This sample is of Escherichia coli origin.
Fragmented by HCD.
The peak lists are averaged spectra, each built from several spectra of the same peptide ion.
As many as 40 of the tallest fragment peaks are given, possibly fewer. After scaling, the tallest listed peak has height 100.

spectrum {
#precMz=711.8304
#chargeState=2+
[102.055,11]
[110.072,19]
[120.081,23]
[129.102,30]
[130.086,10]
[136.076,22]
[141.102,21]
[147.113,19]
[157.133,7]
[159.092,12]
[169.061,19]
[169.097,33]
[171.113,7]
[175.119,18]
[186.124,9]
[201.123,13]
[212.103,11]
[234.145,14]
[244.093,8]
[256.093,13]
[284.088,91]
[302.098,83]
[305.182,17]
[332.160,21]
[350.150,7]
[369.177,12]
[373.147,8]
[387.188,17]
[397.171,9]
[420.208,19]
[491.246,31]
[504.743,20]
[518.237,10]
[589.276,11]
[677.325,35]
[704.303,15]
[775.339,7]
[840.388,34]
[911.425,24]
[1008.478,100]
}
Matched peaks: 147.113: y1+ +K, 234.145: y2+ +S, 305.182: y3+ +A, 420.208: y4+ +D, 491.246: y5+ +A, 677.325: y6+ +W, 840.388: y7+ +Y, 911.425: y8+ +A, 1008.478: y9+ +P, 504.743: y9++, 302.098: b3+ +EGD, 129.102: y1-H2O+, 130.086: y1-NH3+, 169.061: b2-H2O+, 284.088: b3-H2O+, 397.171: b4-H2O+, 102.055: a1+, 141.102: PA-CO internal, 169.097: PA internal, 332.160: PAY internal, 350.150: YW internal, 373.147: WAD internal, 518.237: PAYW internal, 589.276: PAYWA internal, 704.303: PAYWAD internal, 136.076: Y immonium, 159.092: W immonium
Proposed sequence: EGDLPAYWADASK
Match confidence: 0.99
Modified residues: none
Intensity explained: 81%
Bond coverage: 10 of 12
Protein match: UDP-glucose 4-epimerase (galE, P09147)
Residues whose order the peaks leave open: E1-D3